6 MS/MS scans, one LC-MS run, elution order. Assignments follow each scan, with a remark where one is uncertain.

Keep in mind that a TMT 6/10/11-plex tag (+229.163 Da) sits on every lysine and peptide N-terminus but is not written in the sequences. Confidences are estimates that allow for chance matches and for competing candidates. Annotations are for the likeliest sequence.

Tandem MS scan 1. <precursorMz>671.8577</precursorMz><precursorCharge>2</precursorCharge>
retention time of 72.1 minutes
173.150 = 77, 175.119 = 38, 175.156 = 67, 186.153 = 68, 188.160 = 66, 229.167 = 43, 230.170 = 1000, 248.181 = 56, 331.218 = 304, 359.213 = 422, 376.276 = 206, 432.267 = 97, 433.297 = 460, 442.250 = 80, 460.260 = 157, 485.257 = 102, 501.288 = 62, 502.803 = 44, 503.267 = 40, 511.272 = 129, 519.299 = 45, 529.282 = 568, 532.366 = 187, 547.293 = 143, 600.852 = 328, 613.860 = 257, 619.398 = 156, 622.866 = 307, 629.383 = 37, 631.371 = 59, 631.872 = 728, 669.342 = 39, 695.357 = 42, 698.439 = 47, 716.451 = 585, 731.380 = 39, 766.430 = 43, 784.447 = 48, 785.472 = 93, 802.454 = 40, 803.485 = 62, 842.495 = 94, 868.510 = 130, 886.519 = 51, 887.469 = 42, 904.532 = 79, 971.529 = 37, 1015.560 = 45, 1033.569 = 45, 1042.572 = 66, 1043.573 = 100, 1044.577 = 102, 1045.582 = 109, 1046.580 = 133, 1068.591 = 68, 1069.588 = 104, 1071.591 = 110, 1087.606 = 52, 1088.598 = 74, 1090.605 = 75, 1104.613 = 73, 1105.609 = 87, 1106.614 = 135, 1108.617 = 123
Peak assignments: intact tag at 230.170; a1 at 331.218; b1 at 359.213; y1 at 376.276; a2 at 432.267; y2 at 433.297; b2-18 at 442.250; b2 at 460.260; b3-98 at 529.282; y3 at 532.366; y4 at 619.398; precursor-98(2+) at 622.866; y5-18 at 698.439; y5 at 716.451; y6-98 at 785.472; y7-98 at 886.519
Top candidate: ETS[Phospho]PSVGK [0.98]

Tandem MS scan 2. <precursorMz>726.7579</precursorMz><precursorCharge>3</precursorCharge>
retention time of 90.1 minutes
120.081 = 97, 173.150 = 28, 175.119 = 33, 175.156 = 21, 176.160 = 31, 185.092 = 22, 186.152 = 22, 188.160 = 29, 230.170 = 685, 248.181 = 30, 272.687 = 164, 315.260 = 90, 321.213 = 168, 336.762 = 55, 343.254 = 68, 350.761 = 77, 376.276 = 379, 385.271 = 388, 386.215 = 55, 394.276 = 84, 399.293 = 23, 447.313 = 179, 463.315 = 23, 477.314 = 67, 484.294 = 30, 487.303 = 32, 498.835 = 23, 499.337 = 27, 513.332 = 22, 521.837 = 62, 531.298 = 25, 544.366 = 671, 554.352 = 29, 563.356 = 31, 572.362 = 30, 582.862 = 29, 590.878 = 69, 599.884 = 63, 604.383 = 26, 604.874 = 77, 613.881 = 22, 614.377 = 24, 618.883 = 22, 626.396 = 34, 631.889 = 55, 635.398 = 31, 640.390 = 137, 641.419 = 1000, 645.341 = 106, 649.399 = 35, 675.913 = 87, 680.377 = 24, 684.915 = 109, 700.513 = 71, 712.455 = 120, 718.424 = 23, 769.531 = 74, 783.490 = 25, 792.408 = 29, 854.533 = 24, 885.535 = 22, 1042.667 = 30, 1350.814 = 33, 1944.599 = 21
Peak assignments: int. SP at 185.092; intact tag at 230.170; y3(2+) at 272.687; a1 at 315.260; y4(2+) at 321.213; b1 at 343.254; b2(2+) at 350.761; y1 at 376.276; b3-18(2+) at 385.271; b3(2+) at 394.276; y2 at 447.313; b5-18(2+) at 477.314; b6(2+) at 521.837; y3 at 544.366; b7-98(2+) at 563.356; b8-98(2+) at 613.881; b8-98(2+) M+1 at 614.377; y4 at 641.419; b9-98(2+) at 649.399; b10-98(2+) at 684.915; b2 at 700.513; y5 at 712.455; b3-18 at 769.531; y6 at 783.490; y7 at 854.533; b6 at 1042.667
Top candidate: IKSPSAT[Phospho]TAAAPPAK [0.45]; or IKSPSATT[Phospho]AAAPPAK [0.30]; or IKS[Phospho]PSATTAAAPPAK [0.25]

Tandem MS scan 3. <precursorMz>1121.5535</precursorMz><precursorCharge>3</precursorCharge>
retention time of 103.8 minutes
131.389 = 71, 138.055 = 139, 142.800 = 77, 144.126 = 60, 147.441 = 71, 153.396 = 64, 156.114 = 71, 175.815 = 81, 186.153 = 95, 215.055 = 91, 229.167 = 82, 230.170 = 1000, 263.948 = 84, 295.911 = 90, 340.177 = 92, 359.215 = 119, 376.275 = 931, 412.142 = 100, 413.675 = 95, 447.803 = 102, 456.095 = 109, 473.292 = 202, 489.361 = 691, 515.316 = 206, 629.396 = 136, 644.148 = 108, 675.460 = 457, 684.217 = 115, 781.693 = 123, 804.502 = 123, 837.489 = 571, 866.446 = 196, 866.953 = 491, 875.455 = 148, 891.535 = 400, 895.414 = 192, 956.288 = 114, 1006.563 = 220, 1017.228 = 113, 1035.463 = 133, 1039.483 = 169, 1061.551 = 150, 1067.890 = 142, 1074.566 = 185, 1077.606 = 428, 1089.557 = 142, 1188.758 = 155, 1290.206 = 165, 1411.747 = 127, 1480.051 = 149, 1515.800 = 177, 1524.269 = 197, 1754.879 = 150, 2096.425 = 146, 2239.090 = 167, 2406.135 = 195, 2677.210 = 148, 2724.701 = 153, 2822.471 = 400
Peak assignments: intact tag at 230.170; b1 at 359.215; y1 at 376.275; y2 at 489.361; b2 at 515.316; y4 at 675.460; y5 at 804.502; b5-98 at 837.489; y6 at 891.535; y7 at 1006.563; y8 at 1077.606; y14-64 at 1754.879; b22-98 at 2677.210
Top candidate: ERPRS[Phospho]PPTNSLSM[Oxidation]DYQTADSESVLK [0.45]; or ERPRSPPTNSLSM[Oxidation]DYQT[Phospho]ADSESVLK [0.15]; or ERPRSPPTNSLS[Phospho]M[Oxidation]DYQTADSESVLK [0.15]; or ERPRSPPTNS[Phospho]LSM[Oxidation]DYQTADSESVLK [0.10]

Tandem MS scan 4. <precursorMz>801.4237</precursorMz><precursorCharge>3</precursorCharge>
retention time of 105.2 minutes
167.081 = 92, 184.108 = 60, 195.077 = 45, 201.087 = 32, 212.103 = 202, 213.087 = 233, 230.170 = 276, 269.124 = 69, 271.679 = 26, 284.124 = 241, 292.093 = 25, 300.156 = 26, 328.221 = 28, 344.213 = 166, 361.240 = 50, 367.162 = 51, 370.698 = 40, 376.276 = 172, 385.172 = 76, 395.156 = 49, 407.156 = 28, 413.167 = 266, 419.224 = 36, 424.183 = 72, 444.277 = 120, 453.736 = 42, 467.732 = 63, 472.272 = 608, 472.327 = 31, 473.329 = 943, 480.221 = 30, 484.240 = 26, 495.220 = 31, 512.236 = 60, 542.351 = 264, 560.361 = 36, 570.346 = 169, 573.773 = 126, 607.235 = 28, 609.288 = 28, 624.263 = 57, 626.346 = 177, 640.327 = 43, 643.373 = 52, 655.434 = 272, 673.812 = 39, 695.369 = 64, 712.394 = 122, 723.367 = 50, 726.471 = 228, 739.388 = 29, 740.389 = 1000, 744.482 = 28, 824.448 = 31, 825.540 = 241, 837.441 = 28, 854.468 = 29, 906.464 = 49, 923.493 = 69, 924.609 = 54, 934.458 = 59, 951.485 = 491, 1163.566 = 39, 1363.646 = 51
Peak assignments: intact tag at 230.170; y3-98(2+) at 271.679; int. PDA at 284.124; int. AEV at 300.156; y4-98(2+) at 328.221; b1 at 344.213; y1 at 376.276; int. PDAE at 413.167; y2 at 473.329; int. PDAEV at 512.236; y3-98 at 542.351; y3 at 640.327; y4-98 at 655.434; y5-98 at 726.471; y5 at 824.448
Top candidate: NLPGMPDPDAEVIALS[Phospho]PK [0.90]

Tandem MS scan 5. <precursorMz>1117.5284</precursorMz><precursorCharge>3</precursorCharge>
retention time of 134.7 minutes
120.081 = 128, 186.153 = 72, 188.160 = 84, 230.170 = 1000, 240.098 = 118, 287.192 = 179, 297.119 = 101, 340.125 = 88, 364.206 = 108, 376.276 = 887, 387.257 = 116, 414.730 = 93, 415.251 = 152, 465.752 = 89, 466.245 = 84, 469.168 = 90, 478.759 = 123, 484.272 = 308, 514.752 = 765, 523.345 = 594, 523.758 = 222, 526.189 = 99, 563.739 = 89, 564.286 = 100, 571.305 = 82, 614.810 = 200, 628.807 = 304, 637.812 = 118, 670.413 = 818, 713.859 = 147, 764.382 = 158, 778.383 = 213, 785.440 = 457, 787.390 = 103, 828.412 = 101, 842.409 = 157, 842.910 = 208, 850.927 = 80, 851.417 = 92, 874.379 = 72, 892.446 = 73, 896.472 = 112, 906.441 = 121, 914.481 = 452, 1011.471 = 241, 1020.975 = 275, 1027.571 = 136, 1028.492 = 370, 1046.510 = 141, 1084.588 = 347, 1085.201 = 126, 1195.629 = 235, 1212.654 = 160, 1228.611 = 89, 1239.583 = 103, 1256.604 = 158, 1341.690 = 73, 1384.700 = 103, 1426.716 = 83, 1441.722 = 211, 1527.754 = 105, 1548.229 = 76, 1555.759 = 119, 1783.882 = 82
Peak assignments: imm. F at 120.081; intact tag at 230.170; b1 at 287.192; b5-98(2+) at 364.206; y1 at 376.276; a2 at 387.257; b2 at 415.251; b3-98 at 484.272; b8-98(2+) at 514.752; y2 at 523.345; b8(2+) at 563.739; b9-98(2+) at 564.286; b4-98 at 571.305; b10-98(2+) at 628.807; y3 at 670.413; b12-98(2+) at 713.859; b13-98(2+) at 778.383; y4 at 785.440; b14-98(2+) at 842.409; b14-98(2+) M+1 at 842.910; y5-18 at 896.472; b15-98(2+) at 906.441; y5 at 914.481; b18-98(2+) at 1020.975; y6 at 1027.571; b8-98 at 1028.492; y7 at 1084.588; y8-17 at 1195.629; y8 at 1212.654; b10-98 at 1256.604; y10 at 1384.700; b12-98 at 1426.716; y11 at 1441.722; b13-98 at 1555.759
Top candidate: GQS[Phospho]SREGDVELGEQQGGDQGLEDFFK [0.70]; or GQSS[Phospho]REGDVELGEQQGGDQGLEDFFK [0.25]

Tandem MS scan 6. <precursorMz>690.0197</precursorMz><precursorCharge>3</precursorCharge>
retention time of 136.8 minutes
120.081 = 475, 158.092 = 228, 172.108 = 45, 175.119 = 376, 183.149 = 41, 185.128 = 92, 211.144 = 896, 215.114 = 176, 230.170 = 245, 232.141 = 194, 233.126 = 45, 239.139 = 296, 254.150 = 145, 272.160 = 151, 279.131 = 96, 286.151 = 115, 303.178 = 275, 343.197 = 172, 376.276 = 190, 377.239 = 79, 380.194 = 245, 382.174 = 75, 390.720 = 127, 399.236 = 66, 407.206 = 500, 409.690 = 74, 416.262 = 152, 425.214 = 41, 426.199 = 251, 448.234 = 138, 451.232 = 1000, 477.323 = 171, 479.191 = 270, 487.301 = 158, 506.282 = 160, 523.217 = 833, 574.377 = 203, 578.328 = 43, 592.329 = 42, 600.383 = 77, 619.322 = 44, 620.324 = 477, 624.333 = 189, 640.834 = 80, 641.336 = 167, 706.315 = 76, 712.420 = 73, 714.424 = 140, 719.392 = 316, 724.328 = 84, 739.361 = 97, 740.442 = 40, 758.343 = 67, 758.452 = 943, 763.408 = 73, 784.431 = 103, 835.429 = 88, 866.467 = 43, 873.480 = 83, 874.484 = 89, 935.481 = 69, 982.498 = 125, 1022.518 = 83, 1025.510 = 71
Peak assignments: imm. F at 120.081; intact tag at 230.170; y1 at 376.276; b1 at 377.239; y2 at 477.323; b2 at 506.282; y3 at 574.377; a3 at 592.329; b3 at 620.324; b4 at 719.392; b5 at 866.467; b6-18 at 935.481; b7-18 at 1022.518
Top candidate: FENVFSSISSS[Phospho]PTK [0.30]; or FENVFSSIS[Phospho]SSPTK [0.25]; or FENVFSSISS[Phospho]SPTK [0.20]; or FENVFS[Phospho]SISSSPTK [0.15]

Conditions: The sample was obtained from Arabidopsis thaliana. Thylakoid membrane proteins digested, TMT 6-plex labelled, mid-pH RPLC fractionated (24 concatenated fractions, 12 combined for Fe3+-NTA IMAC phosphopeptide enrichment); nanoLC (100 cm C18, 240 min gradient) Q Exactive HCD data-dependent acquisition. Sample details: material: leaf thylakoid membrane; extract: phosphopeptides (Fe3+-NTA IMAC enrichment); fraction: 03. For digestion, trypsin was used. The data come from Q Exactive.